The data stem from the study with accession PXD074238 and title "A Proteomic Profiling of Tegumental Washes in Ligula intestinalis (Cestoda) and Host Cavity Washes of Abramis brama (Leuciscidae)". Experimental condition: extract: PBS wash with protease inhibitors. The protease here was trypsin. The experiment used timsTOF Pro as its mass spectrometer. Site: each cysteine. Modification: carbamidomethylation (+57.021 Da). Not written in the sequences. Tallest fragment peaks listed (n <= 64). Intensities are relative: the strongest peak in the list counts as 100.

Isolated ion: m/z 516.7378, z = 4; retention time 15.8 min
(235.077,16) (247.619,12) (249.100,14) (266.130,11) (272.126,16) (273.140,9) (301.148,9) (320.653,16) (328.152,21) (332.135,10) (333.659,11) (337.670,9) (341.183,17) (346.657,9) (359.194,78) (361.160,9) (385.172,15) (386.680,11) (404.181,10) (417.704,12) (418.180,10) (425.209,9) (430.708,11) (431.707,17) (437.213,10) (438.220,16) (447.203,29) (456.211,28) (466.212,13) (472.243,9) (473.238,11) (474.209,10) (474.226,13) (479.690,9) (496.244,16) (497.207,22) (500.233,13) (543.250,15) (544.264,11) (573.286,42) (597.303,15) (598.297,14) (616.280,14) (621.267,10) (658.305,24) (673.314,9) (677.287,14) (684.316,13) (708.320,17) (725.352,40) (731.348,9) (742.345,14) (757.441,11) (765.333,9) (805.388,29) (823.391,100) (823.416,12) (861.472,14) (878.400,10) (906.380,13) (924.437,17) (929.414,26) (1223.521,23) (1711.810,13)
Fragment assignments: 359.194: y3 +PDK, 496.244: y4 +H, 597.303: y5 +T, 823.391: y7 +PE, 924.437: y8 +T, 456.211: y12^3, 235.077: b2 +SM[Oxidation], 418.180: b7^2, 906.380: b8 +A, 497.207: b9^2 +S, 621.267: b11^2 +FT, 341.183: y3-18, 708.320: y6-18, 805.388: y7-18, 1711.810: y15-17, 929.414: b9-64, 1223.521: b11-18, 500.233: PHQH internal, 658.305: PHQHAS internal, 677.287: PETHPD internal
Candidates: {"SM[Oxidation]TPHQHASFTPETHPDK": "confident"}
PTMs: oxidation on M2; Elemental formula: C88H130N26O30S; Calculated monoisotopic mass: 2062.9167 Da; Mass error: +2.6 ppm; Matched intensity: 45%; Stretches of unproven order: S1-M2, T3-Q6, P12-E13, P16-K18